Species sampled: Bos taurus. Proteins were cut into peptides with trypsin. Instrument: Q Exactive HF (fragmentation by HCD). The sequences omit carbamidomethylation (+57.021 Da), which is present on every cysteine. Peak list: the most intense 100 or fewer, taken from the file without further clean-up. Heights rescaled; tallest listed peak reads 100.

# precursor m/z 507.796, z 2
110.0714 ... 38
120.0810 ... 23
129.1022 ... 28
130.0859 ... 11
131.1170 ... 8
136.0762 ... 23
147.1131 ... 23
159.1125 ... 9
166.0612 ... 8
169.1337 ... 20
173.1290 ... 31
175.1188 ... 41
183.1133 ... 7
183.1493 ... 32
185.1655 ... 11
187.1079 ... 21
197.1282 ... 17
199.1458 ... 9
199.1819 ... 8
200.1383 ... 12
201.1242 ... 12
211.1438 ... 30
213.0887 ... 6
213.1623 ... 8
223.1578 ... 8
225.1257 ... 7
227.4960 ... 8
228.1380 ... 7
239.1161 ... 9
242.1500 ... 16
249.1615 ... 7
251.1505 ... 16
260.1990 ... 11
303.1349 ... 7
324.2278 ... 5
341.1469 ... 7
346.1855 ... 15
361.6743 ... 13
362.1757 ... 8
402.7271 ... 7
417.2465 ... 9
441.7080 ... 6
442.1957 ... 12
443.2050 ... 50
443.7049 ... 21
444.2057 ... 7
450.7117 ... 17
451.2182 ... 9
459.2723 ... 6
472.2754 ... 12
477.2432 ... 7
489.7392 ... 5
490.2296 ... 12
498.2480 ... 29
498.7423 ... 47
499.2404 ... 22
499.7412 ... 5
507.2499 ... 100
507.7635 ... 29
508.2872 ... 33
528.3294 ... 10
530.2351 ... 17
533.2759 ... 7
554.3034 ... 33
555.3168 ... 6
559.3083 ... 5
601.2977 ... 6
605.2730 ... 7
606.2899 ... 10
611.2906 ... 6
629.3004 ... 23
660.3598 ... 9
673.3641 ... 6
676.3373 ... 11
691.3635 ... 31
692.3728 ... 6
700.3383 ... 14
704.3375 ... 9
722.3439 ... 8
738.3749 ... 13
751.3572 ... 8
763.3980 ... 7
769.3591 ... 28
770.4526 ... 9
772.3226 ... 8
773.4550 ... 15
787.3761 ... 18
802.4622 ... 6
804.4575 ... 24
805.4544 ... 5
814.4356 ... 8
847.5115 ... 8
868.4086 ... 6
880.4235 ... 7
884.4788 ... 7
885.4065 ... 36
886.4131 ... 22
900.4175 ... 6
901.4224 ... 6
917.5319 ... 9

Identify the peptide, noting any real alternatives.
  PLLHHIER, 99%

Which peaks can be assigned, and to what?
110.0714 -> imm H | 175.1188 -> y1 | 183.1493 -> a2 | 211.1438 -> b2 | 324.2278 -> b3 | 346.1855 -> y5^2 | 402.7271 -> y6^2 | 417.2465 -> y3 | 459.2723 -> y7^2 | 554.3034 -> y4 | 691.3635 -> y5 | 692.3728 -> y5 iso1 | 917.5319 -> y7

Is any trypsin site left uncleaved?
No missed sites.

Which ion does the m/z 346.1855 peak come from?
The annotation at m/z 346.1855 is y5^2, which stands for the last 5 residues (HHIER), charge 2+.